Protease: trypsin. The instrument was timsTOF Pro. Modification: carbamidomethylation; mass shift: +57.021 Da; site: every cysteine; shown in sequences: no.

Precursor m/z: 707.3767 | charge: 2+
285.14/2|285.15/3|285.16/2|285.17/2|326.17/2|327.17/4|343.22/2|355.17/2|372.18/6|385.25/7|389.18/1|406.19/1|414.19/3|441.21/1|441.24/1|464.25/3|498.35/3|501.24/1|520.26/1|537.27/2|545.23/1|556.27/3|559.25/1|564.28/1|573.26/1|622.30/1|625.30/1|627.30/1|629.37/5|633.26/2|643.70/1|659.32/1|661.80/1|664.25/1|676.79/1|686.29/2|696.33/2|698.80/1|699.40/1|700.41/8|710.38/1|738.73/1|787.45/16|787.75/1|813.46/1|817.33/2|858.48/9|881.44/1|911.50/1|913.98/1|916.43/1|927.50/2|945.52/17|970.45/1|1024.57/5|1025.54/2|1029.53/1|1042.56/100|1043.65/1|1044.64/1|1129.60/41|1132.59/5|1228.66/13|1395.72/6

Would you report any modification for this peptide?
No, there is none to report.

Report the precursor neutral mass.
M = (m/z − 1.00728) × 2 = 1412.739 Da.

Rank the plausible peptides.
GQVSPSASAMLPLR (confidence 99%)

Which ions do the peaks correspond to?
385.25 is y3; 498.35 is y4; 629.37 is y5; 700.41 is y6; 787.45 is y7; 858.48 is y8; 945.52 is y9; 1042.56 is y10; 1129.60 is y11; 1228.66 is y12; 285.16 is b3; 372.18 is b4; 556.27 is b6; 627.30 is b7; 916.43 is b10; 927.50 is y9-H2O; 464.25 is y9-H2O²⁺; 1024.57 is y10-H2O; 1025.54 is y10-NH3; 355.17 is b4-NH3; 696.33 is b8-H2O; 545.23 is internal-PSASAM